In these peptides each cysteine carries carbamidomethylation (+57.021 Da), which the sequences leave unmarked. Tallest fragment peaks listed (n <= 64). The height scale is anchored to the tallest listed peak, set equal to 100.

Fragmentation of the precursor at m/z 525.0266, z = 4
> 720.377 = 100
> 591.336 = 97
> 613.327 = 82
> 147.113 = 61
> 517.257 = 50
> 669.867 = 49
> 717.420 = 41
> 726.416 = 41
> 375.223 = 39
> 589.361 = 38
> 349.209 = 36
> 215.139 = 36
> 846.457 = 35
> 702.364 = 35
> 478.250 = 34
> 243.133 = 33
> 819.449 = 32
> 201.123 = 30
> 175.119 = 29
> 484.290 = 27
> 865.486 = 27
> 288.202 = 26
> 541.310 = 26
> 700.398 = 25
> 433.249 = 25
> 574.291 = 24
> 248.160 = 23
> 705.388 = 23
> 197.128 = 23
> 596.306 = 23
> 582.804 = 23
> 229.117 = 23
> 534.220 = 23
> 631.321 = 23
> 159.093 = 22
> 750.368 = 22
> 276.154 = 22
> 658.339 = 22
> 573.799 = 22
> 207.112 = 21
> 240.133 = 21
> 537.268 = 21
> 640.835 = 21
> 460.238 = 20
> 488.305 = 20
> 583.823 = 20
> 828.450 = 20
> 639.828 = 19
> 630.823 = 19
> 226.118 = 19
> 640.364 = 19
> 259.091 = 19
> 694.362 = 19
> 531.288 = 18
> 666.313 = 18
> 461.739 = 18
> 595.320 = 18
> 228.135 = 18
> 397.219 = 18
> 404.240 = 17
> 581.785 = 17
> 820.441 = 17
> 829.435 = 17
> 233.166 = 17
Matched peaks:
y1 +K: 147.11
y2 +T: 248.16
y3 +T: 349.21
y4 +E: 478.25
y5 +L: 591.34
y6 +E: 720.38
y7 +V: 819.45
y12(2+): 702.36
b6: 694.36
b7(2+) +V: 397.22
b8(2+) +E: 461.74
b10(2+) +EL: 582.80
b11(2+) +N: 639.83
y4-H2O: 460.24
b2-NH3: 240.13
b9-H2O(2+): 517.26
b10-H2O(2+): 573.80
b10-NH3(2+): 574.29
b11-H2O(2+): 630.82
b11-H2O(2+)+i: 631.32
Candidate sequences:
- QKHTQAVEELNVELETTK	0.99
Molecular formula: C89H149N25O33 | Precursor mass error: +1.1 ppm | Backbone bonds with an ion: 11 of 17 | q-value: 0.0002 | Order not shown by the fragments: Q1-A6, E9-L10

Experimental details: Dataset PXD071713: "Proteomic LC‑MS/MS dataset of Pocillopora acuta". Source organism: Pocillopora acuta. Pools of 10 larvae extracted with TFA and neutralised with Tris, reduced (TCEP), alkylated (chloroacetamide), trypsin-digested and C18-desalted. NanoLC on CSH C18 with a 45 min gradient, Q Exactive HF, positive ESI, Top20 DDA. Sample conditions: material: whole larvae (pool of 10); time: stage 4 settler. Proteins were subjected to digestion with trypsin. Instrument = Q Exactive HF; fragmentation = HCD.